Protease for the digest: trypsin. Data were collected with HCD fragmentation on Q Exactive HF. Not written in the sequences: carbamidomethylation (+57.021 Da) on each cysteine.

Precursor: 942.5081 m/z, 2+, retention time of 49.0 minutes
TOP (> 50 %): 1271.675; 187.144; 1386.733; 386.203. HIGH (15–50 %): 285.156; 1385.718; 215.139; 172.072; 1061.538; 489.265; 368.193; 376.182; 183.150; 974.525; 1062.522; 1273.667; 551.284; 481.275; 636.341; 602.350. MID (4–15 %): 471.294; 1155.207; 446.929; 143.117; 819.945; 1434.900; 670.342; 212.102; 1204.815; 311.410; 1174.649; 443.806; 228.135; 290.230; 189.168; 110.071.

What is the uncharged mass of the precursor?
Evaluating 2 × (m/z − 1.00728) gives 1883.002 Da.

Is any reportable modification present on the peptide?
No, none to report.

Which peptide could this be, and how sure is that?
TINGINPISSGDILLNDK
How sure: secure, 99%
Other candidates: n/a

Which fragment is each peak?
172.072 -> internal-NG | 187.144 -> a2 | 212.102 -> internal-NP | 215.139 -> b2 | 228.135 -> internal-IN | 285.156 -> internal-ING | 368.193 -> b4-H2O | 376.182 -> y3 | 386.203 -> b4 | 481.275 -> b5-H2O | 489.265 -> y4 | 602.350 -> y5 | 636.341 -> y12^2+ | 974.525 -> y9 | 1061.538 -> y10 | 1174.649 -> y11 | 1271.675 -> y12 | 1385.718 -> y13 | 1386.733 -> y13 isotope

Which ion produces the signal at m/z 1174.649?
The ion y11 gives the peak at m/z 1174.649; it corresponds to the last 11 residues (ISSGDILLNDK), charge 1+.

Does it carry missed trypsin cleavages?
Missed sites: 0.

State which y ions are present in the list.
y3, y4, y5, y9, y10, y11, y12 and y13.

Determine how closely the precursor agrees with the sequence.
Referenced to the computed m/z of 942.5073, the error is +0.9 ppm.